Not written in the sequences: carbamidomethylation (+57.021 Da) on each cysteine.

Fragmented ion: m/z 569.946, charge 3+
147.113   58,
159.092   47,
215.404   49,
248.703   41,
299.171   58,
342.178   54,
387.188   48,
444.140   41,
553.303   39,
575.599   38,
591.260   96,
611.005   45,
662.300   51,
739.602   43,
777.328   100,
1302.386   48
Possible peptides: {"GVNAIVFMVDAADEEK": "90%"}
Theoretical neutral mass: 1706.8185 Da | Explained intensity: 54% | Backbone bonds with an ion: 5 of 15 | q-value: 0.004 | Source protein: ADP-ribosylation factor-like protein 8B (arl-8, G5EDC6) | Location: 88-103 | Neutral mass: 1706.816 Da | Order taken from the database: G1-A4, I5-V9, A12-E15
Peak annotations: y1 (147.113), NAI internal (299.171), b4 (342.178), y3-H2O (387.188), y5 (591.260), y6 (662.300), y7 (777.328)

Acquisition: Species sampled: Caenorhabditis elegans. Proteins were subjected to digestion with trypsin. Analysis was carried out on Q Exactive. Fragment peaks have been charge-reduced to 1+ wherever their charge could be determined.